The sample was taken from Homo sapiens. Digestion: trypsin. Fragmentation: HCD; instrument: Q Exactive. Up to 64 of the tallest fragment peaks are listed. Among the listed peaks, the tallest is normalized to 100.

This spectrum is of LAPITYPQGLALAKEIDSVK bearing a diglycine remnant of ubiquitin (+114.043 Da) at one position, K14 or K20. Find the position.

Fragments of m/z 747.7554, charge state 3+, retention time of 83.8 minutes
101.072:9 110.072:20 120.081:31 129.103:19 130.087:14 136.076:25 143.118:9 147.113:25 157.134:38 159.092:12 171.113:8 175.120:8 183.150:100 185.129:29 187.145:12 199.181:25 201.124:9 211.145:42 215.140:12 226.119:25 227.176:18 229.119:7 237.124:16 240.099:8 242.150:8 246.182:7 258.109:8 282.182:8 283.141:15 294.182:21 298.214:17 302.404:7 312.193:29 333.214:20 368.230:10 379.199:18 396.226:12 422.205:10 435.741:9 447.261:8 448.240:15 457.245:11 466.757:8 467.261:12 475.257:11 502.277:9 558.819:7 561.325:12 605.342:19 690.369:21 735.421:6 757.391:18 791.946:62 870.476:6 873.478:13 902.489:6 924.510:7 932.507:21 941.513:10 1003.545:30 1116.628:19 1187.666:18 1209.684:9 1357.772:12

What is seen for y1 at 147.113, y3 at 333.214 and y6 at 690.369 fits K14 and does not fit K20. The site turns out to be K14: LAPITYPQGLALAK[+114.0429]EIDSVK.

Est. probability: 99%
Interpreted peaks:
101.072,Imm-Q
129.103,y1-H2O
130.087,y1-NH3
136.076,Imm-Y
147.113,y1
157.134,a2
185.129,b2
242.150,internal GLA
246.182,y2
282.182,b3
283.141,internal PQG
294.182,internal PIT-H2O
298.214,internal LAL
312.193,internal PIT
333.214,y3
396.226,internal PQGL
448.240,y4
466.757,y7^2
467.261,internal PQGLA
475.257,internal PITY
502.277,y8^2
558.819,y9^2
561.325,y5
690.369,y6
791.946,y14^2
873.478,y15^2
932.507,y7
941.513,b9
1003.545,y8
1116.628,y9
1187.666,y10
1357.772,y12